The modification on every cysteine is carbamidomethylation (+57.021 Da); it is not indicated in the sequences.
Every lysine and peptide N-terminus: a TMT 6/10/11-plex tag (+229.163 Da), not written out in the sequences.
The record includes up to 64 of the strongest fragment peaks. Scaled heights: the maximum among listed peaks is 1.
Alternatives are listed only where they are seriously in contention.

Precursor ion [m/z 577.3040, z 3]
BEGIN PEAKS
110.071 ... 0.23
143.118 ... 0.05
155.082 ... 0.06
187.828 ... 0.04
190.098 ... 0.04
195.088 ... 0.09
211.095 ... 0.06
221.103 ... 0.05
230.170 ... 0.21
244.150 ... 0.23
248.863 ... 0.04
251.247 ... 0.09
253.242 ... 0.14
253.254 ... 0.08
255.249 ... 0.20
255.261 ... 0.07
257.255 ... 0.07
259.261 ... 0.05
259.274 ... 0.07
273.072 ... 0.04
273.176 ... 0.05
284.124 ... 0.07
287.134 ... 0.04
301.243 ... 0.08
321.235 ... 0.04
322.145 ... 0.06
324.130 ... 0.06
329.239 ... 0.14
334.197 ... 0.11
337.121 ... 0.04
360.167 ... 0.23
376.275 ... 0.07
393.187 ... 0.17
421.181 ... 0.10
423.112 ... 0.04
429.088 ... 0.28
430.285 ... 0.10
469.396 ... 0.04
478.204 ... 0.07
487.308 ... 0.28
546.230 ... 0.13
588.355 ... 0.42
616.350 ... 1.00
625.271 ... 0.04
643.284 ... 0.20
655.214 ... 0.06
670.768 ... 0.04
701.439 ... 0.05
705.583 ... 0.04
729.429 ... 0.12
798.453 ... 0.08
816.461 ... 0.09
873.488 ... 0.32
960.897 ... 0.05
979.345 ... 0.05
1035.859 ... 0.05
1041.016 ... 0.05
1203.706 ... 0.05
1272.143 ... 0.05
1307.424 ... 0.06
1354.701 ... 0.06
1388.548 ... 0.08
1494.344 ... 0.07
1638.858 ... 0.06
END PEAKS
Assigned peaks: 360.167 [y3] | 546.230 [y5] | 643.284 [y6] | 322.145 [y6++] | 329.239 [b1] | 430.285 [b2] | 487.308 [b3] | 616.350 [b4] | 729.429 [b5] | 816.461 [b6] | 873.488 [b7] | 625.271 [y6-H2O] | 798.453 [b6-H2O] | 301.243 [a1] | 588.355 [a4] | 701.439 [a5] | 155.082 [int PG] | 195.088 [int HG] | 284.124 [int PGE] | 324.130 [int GEH] | 421.181 [int PGEH] | 478.204 [int PGEHG] | 110.071 [imm. H] | 230.170 [cleaved tag]
Rank 1: VTGEISGLTPGEHGF
Reliability: 0.99
PTMs: only the fixed ones | Elemental formula: C74[13C]4H121N18[15N]O25 | Calculated monoisotopic mass: 1728.8886 Da | Error: +0.9 ppm | Share of listed intensity explained: 59% | Protein match: Superoxide dismutase [Cu-Zn] (A0A3Q2EED7) | Observed mass: 1728.890 Da | Specificity: one end was not made by the enzyme | Order not shown by the fragments: L8-T9, G11-E12, H13-F15

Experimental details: The biological material was derived from Cyprinodon variegatus. Sample details: run type: fraction series; material: liver; sex: male; TMT mix: 5 ethinyl estradiol 100 ng/L pools and 5 solvent control (DMSO) pools; time: 7 days exposure. The protease here was trypsin. Source instrument: LTQ Orbitrap Elite.